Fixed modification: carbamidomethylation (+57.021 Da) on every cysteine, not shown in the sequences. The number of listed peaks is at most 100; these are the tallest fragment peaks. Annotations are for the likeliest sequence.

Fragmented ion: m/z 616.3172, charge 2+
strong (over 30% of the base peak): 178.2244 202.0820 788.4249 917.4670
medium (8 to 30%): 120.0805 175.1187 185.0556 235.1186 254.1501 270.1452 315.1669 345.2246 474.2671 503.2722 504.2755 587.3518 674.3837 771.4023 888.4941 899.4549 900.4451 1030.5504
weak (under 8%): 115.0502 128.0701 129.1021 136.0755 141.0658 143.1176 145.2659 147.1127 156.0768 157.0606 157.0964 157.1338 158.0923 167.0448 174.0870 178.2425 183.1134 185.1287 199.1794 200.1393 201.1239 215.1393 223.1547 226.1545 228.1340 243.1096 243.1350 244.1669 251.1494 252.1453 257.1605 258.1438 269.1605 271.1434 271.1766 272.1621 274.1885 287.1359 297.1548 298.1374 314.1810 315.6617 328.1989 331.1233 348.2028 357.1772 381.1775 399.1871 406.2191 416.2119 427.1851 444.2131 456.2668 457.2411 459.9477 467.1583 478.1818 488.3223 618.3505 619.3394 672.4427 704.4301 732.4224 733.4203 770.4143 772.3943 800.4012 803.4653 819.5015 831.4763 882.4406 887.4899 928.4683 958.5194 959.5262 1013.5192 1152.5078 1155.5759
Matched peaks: 158.09 y1-NH3 | 174.09 a2 | 175.12 y1 | 183.11 internal SI-H2O | 185.06 b2-NH3 | 200.14 internal NL-CO | 201.12 internal SI | 202.08 b2 | 215.14 internal LE-CO | 228.13 internal NL | 243.14 internal LE | 257.16 y2-NH3 | 274.19 y2 | 297.15 b3-H2O | 298.14 b3-NH3 | 315.17 b3 | 328.20 y3-NH3 | 331.12 internal ENS | 345.22 y3 | 357.18 internal NLE | 416.21 a4 | 427.19 b4-NH3 | 444.21 b4 | 457.24 y4-NH3 | 474.27 y4 | 587.35 y5 | 674.38 y6 | 770.41 y7-H2O | 771.40 y7-NH3 | 788.42 y7 | 899.45 y8-H2O | 900.45 y8-NH3 | 917.47 y8 | 1013.52 y9-NH3 | 1030.55 y9
Likeliest peptide: SNLENSIEAVR, probability 99%
Intensity explained: 53%
Bonds covered: 9 of 10
Order not shown by the fragments: S1-N2

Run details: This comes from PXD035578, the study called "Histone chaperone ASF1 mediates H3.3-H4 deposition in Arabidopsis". The biological source of the sample is Arabidopsis thaliana. The sample: strain: Col-0; method: IP-MS, 140 min gradient, Orbitrap. Enzyme: trypsin. Fragmentation mode: HCD.